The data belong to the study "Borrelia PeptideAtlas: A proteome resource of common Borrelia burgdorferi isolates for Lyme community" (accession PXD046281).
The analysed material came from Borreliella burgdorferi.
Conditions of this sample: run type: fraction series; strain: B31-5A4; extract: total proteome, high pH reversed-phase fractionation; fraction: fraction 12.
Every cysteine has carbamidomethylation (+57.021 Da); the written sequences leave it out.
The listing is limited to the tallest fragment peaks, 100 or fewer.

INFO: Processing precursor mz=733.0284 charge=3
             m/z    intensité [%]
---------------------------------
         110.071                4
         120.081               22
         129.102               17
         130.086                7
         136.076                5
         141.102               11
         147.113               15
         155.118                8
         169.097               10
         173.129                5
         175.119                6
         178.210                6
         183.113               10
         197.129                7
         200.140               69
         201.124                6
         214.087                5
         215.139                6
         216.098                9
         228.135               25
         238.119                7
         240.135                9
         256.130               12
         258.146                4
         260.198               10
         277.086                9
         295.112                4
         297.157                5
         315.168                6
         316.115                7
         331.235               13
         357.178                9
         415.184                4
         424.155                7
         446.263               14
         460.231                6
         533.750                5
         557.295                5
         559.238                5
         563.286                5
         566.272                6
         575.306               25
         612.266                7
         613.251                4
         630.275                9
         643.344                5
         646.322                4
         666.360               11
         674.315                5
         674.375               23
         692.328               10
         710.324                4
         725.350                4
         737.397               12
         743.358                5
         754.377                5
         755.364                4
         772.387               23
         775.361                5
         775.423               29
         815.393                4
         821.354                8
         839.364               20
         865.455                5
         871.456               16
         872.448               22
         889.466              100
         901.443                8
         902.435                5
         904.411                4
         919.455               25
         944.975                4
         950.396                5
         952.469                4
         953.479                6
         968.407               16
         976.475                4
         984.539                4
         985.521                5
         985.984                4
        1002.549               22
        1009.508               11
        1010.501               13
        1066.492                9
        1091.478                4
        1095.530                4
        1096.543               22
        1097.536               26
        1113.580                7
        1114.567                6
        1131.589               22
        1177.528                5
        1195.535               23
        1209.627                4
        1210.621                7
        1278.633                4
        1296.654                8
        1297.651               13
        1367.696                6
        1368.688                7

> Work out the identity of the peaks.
{"889.47": "y8", "200.14": "a2", "775.42": "y7", "919.46": "b8", "575.31": "y5", "228.14": "b2", "772.39": "b7", "674.38": "y6", "1195.54": "b10", "1002.55": "y9", "872.45": "y8-NH3", "120.08": "Imm-F", "1131.59": "y10", "129.10": "y1-H2O", "871.46": "y8-H2O", "147.11": "y1", "446.26": "y4", "331.24": "y3", "183.11": "internal TV-H2O", "260.20": "y2", "277.09": "internal M(+15.99)E", "216.10": "internal NT", "1066.49": "b9", "357.18": "b3", "240.14": "internal EK-H2O", "901.44": "b8-H2O", "1113.58": "y10-H2O", "130.09": "y1-NH3", "424.16": "internal EFM(+15.99)", "316.12": "internal EDA", "201.12": "internal TV", "1114.57": "y10-NH3", "460.23": "b8++", "315.17": "internal EKG", "985.52": "y9-NH3", "297.16": "internal EKG-H2O", "173.13": "internal TV-CO", "902.44": "b8-NH3", "557.30": "y5-H2O", "643.34": "b6", "533.75": "b9++", "754.38": "b7-H2O", "1177.53": "b10-H2O", "258.15": "internal EK", "984.54": "y9-H2O", "415.18": "internal VEDA", "295.11": "internal FM(+15.99)", "976.48": "y17-H2O++", "755.36": "b7-NH3", "1278.63": "y11"}

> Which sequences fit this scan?
NIEKGTEFM(+15.99)EINTVEDAIK
Match confidence: firm, 99%

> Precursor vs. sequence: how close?
With a calculated m/z of 733.0279, the error comes to +0.6 ppm.